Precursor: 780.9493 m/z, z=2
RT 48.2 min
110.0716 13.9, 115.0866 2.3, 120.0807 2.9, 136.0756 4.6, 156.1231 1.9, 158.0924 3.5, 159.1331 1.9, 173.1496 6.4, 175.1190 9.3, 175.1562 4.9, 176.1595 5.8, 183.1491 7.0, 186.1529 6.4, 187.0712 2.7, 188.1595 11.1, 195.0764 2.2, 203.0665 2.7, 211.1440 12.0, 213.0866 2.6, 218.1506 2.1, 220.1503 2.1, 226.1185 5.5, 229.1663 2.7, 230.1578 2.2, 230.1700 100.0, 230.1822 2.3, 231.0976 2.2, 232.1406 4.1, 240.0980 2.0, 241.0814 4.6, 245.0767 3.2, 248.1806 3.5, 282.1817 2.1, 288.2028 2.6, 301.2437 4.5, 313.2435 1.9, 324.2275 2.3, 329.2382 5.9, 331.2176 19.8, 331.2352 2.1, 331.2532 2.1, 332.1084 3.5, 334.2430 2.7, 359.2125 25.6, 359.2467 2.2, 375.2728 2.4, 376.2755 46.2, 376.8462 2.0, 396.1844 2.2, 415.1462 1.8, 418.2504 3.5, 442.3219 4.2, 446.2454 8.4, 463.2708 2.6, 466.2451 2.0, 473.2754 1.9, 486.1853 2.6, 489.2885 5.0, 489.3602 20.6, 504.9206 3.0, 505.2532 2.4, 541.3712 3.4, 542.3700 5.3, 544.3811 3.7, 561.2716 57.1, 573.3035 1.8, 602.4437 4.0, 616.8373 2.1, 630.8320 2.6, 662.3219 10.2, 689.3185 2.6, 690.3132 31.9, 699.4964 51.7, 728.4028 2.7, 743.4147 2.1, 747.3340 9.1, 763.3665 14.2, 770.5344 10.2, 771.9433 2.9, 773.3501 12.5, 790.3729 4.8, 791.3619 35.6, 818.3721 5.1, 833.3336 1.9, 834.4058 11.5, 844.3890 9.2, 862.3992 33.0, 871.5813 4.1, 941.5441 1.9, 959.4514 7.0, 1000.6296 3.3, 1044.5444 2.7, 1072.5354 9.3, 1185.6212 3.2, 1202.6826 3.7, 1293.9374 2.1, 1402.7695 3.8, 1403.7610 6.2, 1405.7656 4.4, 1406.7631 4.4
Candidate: (+229.16)-ESDETAPLLK(+229.16) (confidence 99%)
Mods: a TMT 6/10/11-plex tag on the N-terminus and a TMT 6/10/11-plex tag on K10
Calculated mass: 1559.8812 Da
Precursor error: +1.8 ppm
Cleavages seen: 9 of 9
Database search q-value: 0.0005
Taxon: Pisum sativum
Residues whose order the peaks leave open: none
Fragment ions:
ion	m/z
int. PL-CO	183.1491
int. SD	203.0665
int. PL	211.1440
int. ET-H2O	213.0866
cleaved tag	230.1700
int. ET	231.0976
int. DE	245.0767
int. APL	282.1817
int. PLL	324.2275
a1	331.2176
int. SDE	332.1084
b1	359.2125
y1-NH3	359.2467
y1	376.2755
a2	418.2504
b2	446.2454
y2	489.3602
b3	561.2716
y3	602.4437
a4	662.3219
b4	690.3132
y4	699.4964
a5	763.3665
y5	770.5344
p-H2O++	771.9433
b5-H2O	773.3501
b5	791.3619
a6	834.4058
b6-H2O	844.3890
b6	862.3992
y6	871.5813
b7	959.4514
y7	1000.6296
a8	1044.5444
b8	1072.5354
b9	1185.6212
y9	1202.6826

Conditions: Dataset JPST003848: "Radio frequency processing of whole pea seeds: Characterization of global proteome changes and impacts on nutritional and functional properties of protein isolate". Species of origin: Lathyrus oleraceus subsp. oleraceus. Sample conditions: material: seed protein isolate. Digestion: trypsin. MS/MS on Q Exactive, fragmentation by HCD.